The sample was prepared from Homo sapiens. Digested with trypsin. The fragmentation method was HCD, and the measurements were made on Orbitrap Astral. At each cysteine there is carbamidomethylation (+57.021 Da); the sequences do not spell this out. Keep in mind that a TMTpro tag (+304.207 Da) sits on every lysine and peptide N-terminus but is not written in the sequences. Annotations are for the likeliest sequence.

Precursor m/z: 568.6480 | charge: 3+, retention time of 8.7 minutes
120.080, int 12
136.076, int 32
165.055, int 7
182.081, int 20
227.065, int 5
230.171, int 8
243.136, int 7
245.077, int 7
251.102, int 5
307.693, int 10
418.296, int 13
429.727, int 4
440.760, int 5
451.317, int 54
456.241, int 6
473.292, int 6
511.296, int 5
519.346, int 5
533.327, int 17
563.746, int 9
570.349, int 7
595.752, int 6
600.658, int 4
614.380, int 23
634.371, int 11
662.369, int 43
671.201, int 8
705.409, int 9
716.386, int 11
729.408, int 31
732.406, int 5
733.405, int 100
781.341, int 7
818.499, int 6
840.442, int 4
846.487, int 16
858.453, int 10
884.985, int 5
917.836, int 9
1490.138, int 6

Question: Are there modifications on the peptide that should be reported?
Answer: None to report.

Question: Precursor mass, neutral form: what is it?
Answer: Subtract 1.00728 from the m/z and multiply the result by 3: 1702.922 Da.

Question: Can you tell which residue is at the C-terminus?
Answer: Lysine [K].

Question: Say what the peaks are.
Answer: 451.317 -> y1+, 614.380 -> y2+, 307.693 -> y2++, 729.408 -> y3+, 858.453 -> y4+, 429.727 -> y4++, 418.296 -> b1+, 533.327 -> b2+, 662.369 -> b3+, 733.405 -> b4+, 846.487 -> b5+, 840.442 -> y4-H2O+, 634.371 -> a3+, 705.409 -> a4+, 227.065 -> int DE-H2O, 245.077 -> int DE, 136.076 -> imm. Y

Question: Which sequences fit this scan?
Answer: LDEALEDYK (confidence 99%)

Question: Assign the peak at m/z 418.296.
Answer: m/z 418.296 is due to b1+, that is, the first residue (L), charge 1+.